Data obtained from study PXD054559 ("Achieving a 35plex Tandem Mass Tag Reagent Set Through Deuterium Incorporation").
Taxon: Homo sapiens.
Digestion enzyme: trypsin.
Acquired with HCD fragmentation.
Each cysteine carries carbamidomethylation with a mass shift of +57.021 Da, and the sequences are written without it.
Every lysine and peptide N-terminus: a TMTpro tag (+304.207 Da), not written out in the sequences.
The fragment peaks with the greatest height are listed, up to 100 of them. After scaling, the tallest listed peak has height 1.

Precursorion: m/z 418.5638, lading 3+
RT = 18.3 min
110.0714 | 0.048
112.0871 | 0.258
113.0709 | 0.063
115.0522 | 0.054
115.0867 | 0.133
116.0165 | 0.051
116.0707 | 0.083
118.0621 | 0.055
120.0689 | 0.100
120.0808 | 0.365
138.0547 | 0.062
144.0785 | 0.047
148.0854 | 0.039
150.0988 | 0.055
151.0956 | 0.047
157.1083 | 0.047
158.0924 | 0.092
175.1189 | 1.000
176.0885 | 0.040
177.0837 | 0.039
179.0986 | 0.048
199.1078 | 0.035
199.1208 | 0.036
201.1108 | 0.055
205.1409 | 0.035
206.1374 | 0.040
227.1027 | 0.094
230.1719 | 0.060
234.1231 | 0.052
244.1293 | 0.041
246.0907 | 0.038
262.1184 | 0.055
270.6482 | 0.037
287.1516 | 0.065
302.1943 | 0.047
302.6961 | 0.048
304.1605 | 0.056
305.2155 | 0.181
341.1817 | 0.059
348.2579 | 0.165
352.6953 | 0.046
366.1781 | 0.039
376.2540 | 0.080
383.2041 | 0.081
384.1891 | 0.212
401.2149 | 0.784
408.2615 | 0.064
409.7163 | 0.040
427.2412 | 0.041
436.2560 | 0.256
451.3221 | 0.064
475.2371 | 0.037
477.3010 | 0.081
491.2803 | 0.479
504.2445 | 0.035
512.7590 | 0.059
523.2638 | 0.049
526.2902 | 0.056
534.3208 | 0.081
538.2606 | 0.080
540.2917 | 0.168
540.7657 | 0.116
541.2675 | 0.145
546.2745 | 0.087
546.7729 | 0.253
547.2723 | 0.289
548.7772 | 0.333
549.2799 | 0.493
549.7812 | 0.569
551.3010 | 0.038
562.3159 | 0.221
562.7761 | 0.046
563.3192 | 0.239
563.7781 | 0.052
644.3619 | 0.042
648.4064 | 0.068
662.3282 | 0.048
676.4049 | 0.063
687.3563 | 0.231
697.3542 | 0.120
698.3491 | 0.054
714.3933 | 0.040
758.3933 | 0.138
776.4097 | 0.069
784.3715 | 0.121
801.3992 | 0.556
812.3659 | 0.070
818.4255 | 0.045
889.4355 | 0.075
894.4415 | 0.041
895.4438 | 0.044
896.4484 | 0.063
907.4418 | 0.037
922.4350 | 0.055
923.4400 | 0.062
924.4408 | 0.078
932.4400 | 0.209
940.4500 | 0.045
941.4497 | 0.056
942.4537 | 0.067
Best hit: MNFRPER
Reliability: 99%
Chemical formula: C48[13C]7H89N15[15N]2O14S | Theoretical neutral mass: 1252.6671 Da | Bonds covered: 5 of 6 | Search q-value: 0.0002 | From protein: Prolyl endopeptidase-like (PREPL, Q4J6C6) | Species: Homo sapiens | Measured neutral mass: 1252.670 Da | Residues the ladder does not order: F3-R4
Ion assignments:
m/z 175.1189: y_1
m/z 401.2149: y_3
m/z 801.3992: y_6-NH3
m/z 120.0808: imm(F)
m/z 112.0871: imm(R-NH3)
m/z 436.2560: b_1
m/z 687.3563: y_5-NH3
m/z 384.1891: y_3-NH3
m/z 305.2155: tag ion
m/z 540.2917: b_6 2+
m/z 158.0924: y_1-NH3
m/z 383.2041: y_3-H2O
m/z 408.2615: a_1
m/z 304.1605: y_2
m/z 201.1108: y_3 2+
m/z 157.1083: y_1-H2O
m/z 352.6953: y_5 2+
m/z 818.4255: y_6
m/z 427.2412: b_4 2+
m/z 409.7163: y_6 2+
m/z 270.6482: y_4-NH3 2+